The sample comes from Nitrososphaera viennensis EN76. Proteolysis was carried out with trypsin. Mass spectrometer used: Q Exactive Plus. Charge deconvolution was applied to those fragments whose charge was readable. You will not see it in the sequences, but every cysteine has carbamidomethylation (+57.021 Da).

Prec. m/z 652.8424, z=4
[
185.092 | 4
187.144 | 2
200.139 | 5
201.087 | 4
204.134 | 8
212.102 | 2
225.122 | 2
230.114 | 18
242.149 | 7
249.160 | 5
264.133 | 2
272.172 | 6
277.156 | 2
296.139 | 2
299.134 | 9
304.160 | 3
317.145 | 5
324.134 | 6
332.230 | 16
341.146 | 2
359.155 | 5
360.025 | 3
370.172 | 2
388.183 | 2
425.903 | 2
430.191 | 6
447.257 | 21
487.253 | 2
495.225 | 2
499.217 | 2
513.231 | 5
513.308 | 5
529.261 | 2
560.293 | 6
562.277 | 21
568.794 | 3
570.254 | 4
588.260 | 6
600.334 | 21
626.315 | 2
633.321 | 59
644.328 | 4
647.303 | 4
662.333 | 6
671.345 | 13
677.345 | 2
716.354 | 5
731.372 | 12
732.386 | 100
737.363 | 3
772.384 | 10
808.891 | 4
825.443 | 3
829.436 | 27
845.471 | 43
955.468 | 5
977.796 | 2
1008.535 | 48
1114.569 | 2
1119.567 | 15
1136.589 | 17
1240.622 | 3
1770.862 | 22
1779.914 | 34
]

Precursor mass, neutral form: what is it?
A neutral mass of 2607.340 Da follows from (m/z − 1.00728) × 4.

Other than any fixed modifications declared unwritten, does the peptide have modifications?
No, nothing to report.

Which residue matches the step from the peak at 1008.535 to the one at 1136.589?
They sit 128.054 apart, and that matches glutamine (Q) (residue mass 128.059).

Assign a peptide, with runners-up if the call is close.
TGASAEAKIPTSGSTIQYLVADDKGK, 0.99

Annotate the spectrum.
y7 at 732.39; y6 at 633.32; y9 at 1008.54; y8 at 845.47; y17 at 1779.91; b9 at 829.44; y5 at 562.28; y4 at 447.26; b3 at 230.11; y10 at 1136.59; y3 at 332.23; y10-NH3 at 1119.57; b15-H2O++ at 671.35; b4-H2O at 299.13; y2 at 204.13; internal IQ at 242.15; b7 at 588.26; internal ADDK at 430.19; y10-NH3++ at 560.29; internal YL-CO at 249.16; b8 at 716.35; b4 at 317.15; internal DDK at 359.16; internal AK at 200.14; b7-H2O at 570.25; internal AE at 201.09; b14-H2O at 1240.62; y10++ at 568.79; b6-H2O at 499.22; internal YL at 277.16; b12 at 1114.57; b5-H2O at 370.17; b3-H2O at 212.10; b5 at 388.18

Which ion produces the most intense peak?
The ion at m/z 732.386 is y7, corresponding to the last 7 residues (VADDKGK), charge 1+.

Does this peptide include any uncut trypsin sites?
The number of missed sites is 2: after K8 and K24.